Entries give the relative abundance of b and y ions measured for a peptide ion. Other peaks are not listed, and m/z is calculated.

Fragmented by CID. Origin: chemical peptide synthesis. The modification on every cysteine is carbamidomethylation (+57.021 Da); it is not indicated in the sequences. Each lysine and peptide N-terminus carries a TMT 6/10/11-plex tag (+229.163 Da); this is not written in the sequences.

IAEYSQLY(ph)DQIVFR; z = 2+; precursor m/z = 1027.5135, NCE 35
322.187 | 110 (y2+)
343.254 | 210 (b1+)
414.291 | 190 (b2+)
421.256 | 110 (y3+)
510.731 | 10 (y7++)
534.340 | 40 (y4+)
543.334 | 500 (b3+)
567.273 | 20 (y8++)
631.302 | 30 (y9++)
662.398 | 1000 (y5+)
674.818 | 30 (y10++)
706.397 | 400 (b4+)
756.350 | 40 (y11++)
777.425 | 280 (y6+)
793.429 | 200 (b5+)
820.871 | 30 (y12++)
856.390 | 120 (y13++)
921.488 | 370 (b6+)
1020.455 | 80 (y7+)
1034.572 | 130 (b7+)
1133.539 | 230 (y8+)
1261.598 | 30 (y9+)
1277.602 | 110 (b8+)
1348.630 | 310 (y10+)
1392.629 | 600 (b9+)
1511.693 | 200 (y11+)
1520.687 | 60 (b10+)
1633.771 | 150 (b11+)
1640.736 | 40 (y12+)
1711.773 | 210 (y13+)
1732.840 | 100 (b12+)
1879.908 | 100 (b13+)

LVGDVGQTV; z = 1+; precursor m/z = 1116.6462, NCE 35
343.254 | 70 (b1+)
442.323 | 150 (b2+)
499.344 | 60 (b3+)
614.371 | 1000 (b4+)
713.440 | 380 (b5+)
770.461 | 170 (b6+)
774.399 | 50 (y8+)
898.520 | 540 (b7+)
999.567 | 360 (b8+)

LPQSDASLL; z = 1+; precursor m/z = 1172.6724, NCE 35
343.254 | 80 (b1+)
440.307 | 10 (b2+)
568.366 | 140 (b3+)
605.314 | 20 (y6+)
655.398 | 80 (b4+)
770.425 | 1000 (b5+)
830.425 | 880 (y8+)
841.462 | 320 (b6+)
928.494 | 650 (b7+)
1041.578 | 830 (b8+)

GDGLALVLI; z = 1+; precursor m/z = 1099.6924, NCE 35
402.219 | 90 (b2+)
459.240 | 30 (b3+)
572.324 | 110 (b4+)
643.361 | 250 (b5+)
756.445 | 570 (b6+)
855.514 | 1000 (b7+)
968.598 | 730 (b8+)

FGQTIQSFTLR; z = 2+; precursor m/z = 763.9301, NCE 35
288.203 | 55 (y2+)
376.208 | 291 (y6++)
377.239 | 636 (b1+)
389.251 | 18 (y3+)
434.260 | 200 (b2+)
536.319 | 91 (y4+)
562.319 | 436 (b3+)
623.351 | 218 (y5+)
663.366 | 455 (b4+)
751.410 | 327 (y6+)
776.450 | 364 (b5+)
864.494 | 236 (y7+)
904.509 | 455 (b6+)
965.541 | 491 (y8+)
991.541 | 255 (b7+)
1093.600 | 200 (y9+)
1138.609 | 236 (b8+)
1150.621 | 1000 (y10+)
1239.657 | 255 (b9+)
1352.741 | 291 (b10+)

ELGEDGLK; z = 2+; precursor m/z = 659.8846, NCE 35
331.208 | 70 (y4++)
359.213 | 220 (b1+)
376.276 | 160 (y1+)
472.297 | 130 (b2+)
489.360 | 30 (y2+)
529.318 | 90 (b3+)
546.381 | 1000 (y3+)
773.388 | 920 (b5+)
790.451 | 40 (y5+)
830.409 | 40 (b6+)
847.472 | 190 (y6+)
943.493 | 100 (b7+)
960.556 | 220 (y7+)

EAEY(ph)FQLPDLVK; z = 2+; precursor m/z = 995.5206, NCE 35
359.213 | 100 (b1+)
376.276 | 320 (y1+)
430.250 | 90 (b2+)
475.344 | 110 (y2+)
559.292 | 120 (b3+)
588.428 | 560 (y3+)
703.455 | 60 (y4+)
716.378 | 10 (y9++)
800.508 | 1000 (y5+)
802.322 | 170 (b4+)
816.418 | 20 (y11++)
913.592 | 240 (y6+)
949.391 | 200 (b5+)
1041.651 | 80 (y7+)
1077.449 | 400 (b6+)
1188.719 | 120 (y8+)
1190.533 | 780 (b7+)
1287.586 | 20 (b8+)
1402.613 | 390 (b9+)
1431.749 | 80 (y9+)
1515.697 | 70 (b10+)
1560.791 | 30 (y10+)
1614.765 | 180 (b11+)
1631.828 | 70 (y11+)

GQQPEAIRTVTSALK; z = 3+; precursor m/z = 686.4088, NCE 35
287.192 | 80 (b1+)
376.276 | 400 (y1+)
415.250 | 140 (b2+)
489.360 | 280 (y2+)
543.309 | 560 (b3+)
552.851 | 80 (y8++)
555.317 | 500 (b8++)
560.397 | 220 (y3+)
605.841 | 140 (b9++)
609.393 | 40 (y9++)
640.362 | 60 (b4+)
644.911 | 1000 (y10++)
647.429 | 300 (y4+)
655.375 | 80 (b10++)
705.899 | 80 (b11++)
709.432 | 40 (y11++)
748.477 | 440 (y5+)
749.415 | 260 (b12++)
757.959 | 380 (y12++)
769.404 | 520 (b5+)
784.933 | 240 (b13++)
821.988 | 220 (y13++)
840.441 | 280 (b6+)
841.475 | 380 (b14++)
847.545 | 180 (y6+)
886.017 | 140 (y14++)
948.593 | 280 (y7+)
953.525 | 180 (b7+)
1217.778 | 40 (y9+)
1514.910 | 20 (y12+)

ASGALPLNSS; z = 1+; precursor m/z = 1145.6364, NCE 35
388.239 | 70 (b2+)
445.261 | 170 (b3+)
516.298 | 540 (b4+)
517.262 | 100 (y5+)
629.382 | 1000 (b5+)
630.346 | 50 (y6+)
726.435 | 50 (b6+)
839.519 | 180 (b7+)
845.436 | 20 (y9+)
953.562 | 260 (b8+)
1040.594 | 210 (b9+)

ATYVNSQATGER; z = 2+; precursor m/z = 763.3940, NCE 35
301.207 | 400 (b1+)
304.162 | 20 (y2+)
361.183 | 70 (y3+)
374.683 | 90 (y7++)
402.255 | 410 (b2+)
462.231 | 130 (y4+)
533.268 | 290 (y5+)
565.318 | 670 (b3+)
661.326 | 130 (y6+)
664.387 | 700 (b4+)
748.358 | 360 (y7+)
778.430 | 330 (b5+)
862.401 | 690 (y8+)
865.462 | 230 (b6+)
961.470 | 570 (y9+)
993.520 | 440 (b7+)
1064.557 | 460 (b8+)
1124.533 | 550 (y10+)
1165.605 | 290 (b9+)
1222.627 | 70 (b10+)
1225.581 | 1000 (y11+)
1351.669 | 610 (b11+)

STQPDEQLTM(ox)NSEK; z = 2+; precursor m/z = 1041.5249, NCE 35
376.276 | 111 (y1+)
546.308 | 444 (b3+)
706.393 | 222 (y4+)
758.388 | 1000 (b5+)
887.431 | 222 (b6+)
954.476 | 111 (y6+)
1015.489 | 222 (b7+)
1128.573 | 222 (b8+)
1195.619 | 111 (y8+)
1229.621 | 222 (b9+)
1324.662 | 556 (y9+)
1536.741 | 556 (y11+)

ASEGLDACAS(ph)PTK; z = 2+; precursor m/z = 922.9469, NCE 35
301.207 | 50 (b1+)
376.276 | 280 (y1+)
388.239 | 30 (b2+)
477.323 | 70 (y2+)
517.282 | 160 (b3+)
574.376 | 1000 (y3+)
579.757 | 10 (y8++)
636.299 | 10 (y9++)
687.387 | 80 (b5+)
729.331 | 10 (y11++)
741.375 | 60 (y4+)
772.847 | 20 (y12++)
802.414 | 720 (b6+)
812.412 | 50 (y5+)
873.452 | 290 (b7+)
972.442 | 10 (y6+)
1033.482 | 70 (b8+)
1043.479 | 140 (y7+)
1104.519 | 70 (b9+)
1158.506 | 30 (y8+)
1271.590 | 30 (y9+)
1328.612 | 30 (y10+)

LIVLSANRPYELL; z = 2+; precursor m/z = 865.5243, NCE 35
343.254 | 320 (b1+)
456.338 | 423 (b2+)
537.292 | 21 (y4+)
548.856 | 165 (b8++)
555.407 | 423 (b3+)
588.325 | 62 (y10++)
597.382 | 21 (b9++)
634.345 | 103 (y5+)
637.859 | 10 (y11++)
668.491 | 340 (b4+)
678.914 | 134 (b10++)
694.401 | 21 (y12++)
743.435 | 1000 (b11++)
755.523 | 175 (b5+)
790.446 | 186 (y6+)
799.977 | 907 (b12++)
826.560 | 82 (b6+)
904.489 | 124 (y7+)
940.603 | 62 (b7+)
975.526 | 134 (y8+)
1062.558 | 505 (y9+)
1096.704 | 113 (b8+)
1175.642 | 485 (y10+)
1274.710 | 474 (y11+)
1356.820 | 10 (b10+)
1387.794 | 433 (y12+)
1485.863 | 21 (b11+)